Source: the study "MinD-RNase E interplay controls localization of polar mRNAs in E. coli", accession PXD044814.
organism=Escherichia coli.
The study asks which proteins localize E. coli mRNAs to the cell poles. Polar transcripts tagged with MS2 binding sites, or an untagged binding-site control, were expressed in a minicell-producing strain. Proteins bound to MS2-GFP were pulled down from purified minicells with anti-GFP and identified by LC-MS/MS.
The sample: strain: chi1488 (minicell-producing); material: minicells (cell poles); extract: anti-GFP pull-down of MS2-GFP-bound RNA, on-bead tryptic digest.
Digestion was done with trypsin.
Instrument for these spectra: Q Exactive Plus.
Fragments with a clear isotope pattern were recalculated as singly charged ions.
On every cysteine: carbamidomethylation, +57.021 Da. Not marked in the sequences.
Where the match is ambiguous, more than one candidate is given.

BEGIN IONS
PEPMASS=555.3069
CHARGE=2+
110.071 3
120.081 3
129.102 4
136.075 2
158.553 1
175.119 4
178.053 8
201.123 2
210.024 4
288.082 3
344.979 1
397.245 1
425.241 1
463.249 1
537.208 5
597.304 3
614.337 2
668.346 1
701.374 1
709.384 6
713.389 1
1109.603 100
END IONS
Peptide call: [Gln->pyro-Glu]-QLSLAPGERR - highly likely, 90%
Mods: cyclisation to pyroglutamate on the N-terminus
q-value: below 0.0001
Organism: Escherichia coli
Measured neutral mass: 1108.599 Da
Order not shown by the fragments: Q1-L4, P6-R9
Peaks accounted for:
mz,ion
175.119,y1+
614.337,y5+
425.241,b4+
597.304,y5-NH3+
668.346,y6-NH3+
397.245,a4+
1109.603,parent+